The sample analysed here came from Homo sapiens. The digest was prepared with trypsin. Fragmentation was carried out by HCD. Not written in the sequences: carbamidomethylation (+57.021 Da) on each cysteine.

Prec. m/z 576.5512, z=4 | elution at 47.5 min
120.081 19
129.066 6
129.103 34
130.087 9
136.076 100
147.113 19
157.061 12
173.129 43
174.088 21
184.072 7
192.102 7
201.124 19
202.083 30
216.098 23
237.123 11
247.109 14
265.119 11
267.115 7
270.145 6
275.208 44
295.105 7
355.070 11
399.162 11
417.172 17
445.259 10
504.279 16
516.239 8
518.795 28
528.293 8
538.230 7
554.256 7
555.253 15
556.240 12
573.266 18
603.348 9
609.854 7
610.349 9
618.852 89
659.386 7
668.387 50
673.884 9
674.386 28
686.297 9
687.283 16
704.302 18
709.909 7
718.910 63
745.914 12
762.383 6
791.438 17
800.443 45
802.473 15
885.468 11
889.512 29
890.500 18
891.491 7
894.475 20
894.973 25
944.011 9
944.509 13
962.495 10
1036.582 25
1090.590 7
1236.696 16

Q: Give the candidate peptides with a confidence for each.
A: NSSQVGMYTVSLFSKAVNDKK (confidence 99%)

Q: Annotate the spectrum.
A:
- 136.076: Imm-Y
- 618.852: y(11)^2
- 718.910: y(13)^2
- 668.387: y(12)^2
- 800.443: y(14)^2
- 275.208: y(2)
- 173.129: int(TV-CO)
- 129.103: y(1)-H2O
- 202.083: b(2)
- 889.512: y(8)
- 518.795: y(9)^2
- 674.386: y(6)
- 894.973: y(16)^2 iso1
- 1036.582: y(9)
- 216.098: int(SQ)
- 174.088: a(2)
- 894.475: y(16)^2
- 201.124: int(TV)
- 147.113: y(1)
- 120.081: Imm-F
- 573.266: b(6)
- 704.302: b(7)
- 417.172: b(4)
- 791.438: y(14)-H2O^2
- 687.283: b(7)-NH3
- 504.279: y(4)
- 1236.696: y(11)
- 802.473: y(7)
- 555.253: b(6)-H2O
- 247.109: int(YT-H2O)
- 944.509: y(17)^2 iso1
- 556.240: b(6)-NH3
- 885.468: y(16)-H2O^2
- 265.119: int(YT)
- 399.162: b(4)-H2O
- 237.123: int(YT-CO)
- 445.259: y(8)^2
- 130.087: y(1)-NH3
- 686.297: b(7)-H2O
- 944.011: y(17)^2
- 603.348: y(5)
- 516.239: b(5)
- 184.072: b(2)-H2O
- 709.909: y(13)-H2O^2
- 659.386: y(12)-H2O^2

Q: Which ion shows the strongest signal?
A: The peak at m/z 136.076 is the ion Imm-Y, which here means the immonium ion of tyrosine.

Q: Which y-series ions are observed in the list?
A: y1, y2, y4, y5, y6, y7, y8, y9, y11, y12, y13, y14, y16 and y17.

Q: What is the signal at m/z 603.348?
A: Ion y(5) is the peak at m/z 603.348: the last 5 residues (VNDKK), charge 1+.

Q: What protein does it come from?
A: Cytoplasmic tyrosine-protein kinase BMX (BMX, P51813), residues 323 to 343.